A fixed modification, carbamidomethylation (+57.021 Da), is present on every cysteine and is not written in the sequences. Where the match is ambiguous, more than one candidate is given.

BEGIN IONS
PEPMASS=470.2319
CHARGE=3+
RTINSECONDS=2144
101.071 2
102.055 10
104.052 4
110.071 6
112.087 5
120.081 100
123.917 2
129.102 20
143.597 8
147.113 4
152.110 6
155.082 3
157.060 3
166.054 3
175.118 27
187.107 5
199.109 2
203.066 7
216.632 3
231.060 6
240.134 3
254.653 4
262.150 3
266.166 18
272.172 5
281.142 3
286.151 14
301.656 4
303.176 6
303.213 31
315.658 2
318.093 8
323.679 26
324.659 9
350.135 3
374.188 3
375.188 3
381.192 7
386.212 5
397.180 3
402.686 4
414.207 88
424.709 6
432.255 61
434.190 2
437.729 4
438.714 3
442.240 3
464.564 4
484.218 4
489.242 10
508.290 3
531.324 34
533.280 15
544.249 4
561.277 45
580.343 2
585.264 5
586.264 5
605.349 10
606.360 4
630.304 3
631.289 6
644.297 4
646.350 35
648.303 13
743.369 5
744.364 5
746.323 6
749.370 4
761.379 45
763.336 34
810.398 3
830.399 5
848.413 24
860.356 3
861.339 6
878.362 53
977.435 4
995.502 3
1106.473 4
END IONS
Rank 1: REQFSDDVEKR
Est. probability: 0.99
Mods: none
Theoretical neutral mass: 1407.6743 Da
Precursor error: -0.3 ppm
Explained intensity: 83%
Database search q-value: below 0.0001
Precursor neutral mass: 1407.674 Da
Stretches of unproven order: R1-E2
Fragment matches: {"Imm-Q": 101.071, "Imm-E": 102.055, "Imm-R-NH3": 112.087, "Imm-F": 120.081, "y2-NH3 2+": 143.597, "y2 2+": 152.110, "y1": 175.118, "int(SD)": 203.066, "y3 2+": 216.632, "int(DD)": 231.060, "y4 2+": 266.166, "b4 2+": 281.142, "b2": 286.151, "y2": 303.213, "int(SDD)": 318.093, "y5 2+": 323.679, "b5 2+": 324.659, "int(FSD)": 350.135, "y6 2+": 381.192, "a3": 386.212, "b3-NH3": 397.180, "b3": 414.207, "y7 2+": 424.709, "y3": 432.255, "y8-H2O 2+": 489.242, "y4": 531.324, "a4": 533.280, "b4-NH3": 544.249, "b4": 561.277, "b5-H2O": 630.304, "b5-NH3": 631.289, "y5": 646.350, "b5": 648.303, "y6-H2O": 743.369, "y6": 761.379, "b6": 763.336, "y7-H2O": 830.399, "y7": 848.413, "b7-H2O": 860.356, "b7-NH3": 861.339, "b7": 878.362, "b8": 977.435, "b9": 1106.473}

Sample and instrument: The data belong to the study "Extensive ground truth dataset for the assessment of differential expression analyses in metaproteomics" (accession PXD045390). Proteins were digested with trypsin. Tandem mass spectra were obtained on Orbitrap Exploris 480 by means of HCD fragmentation.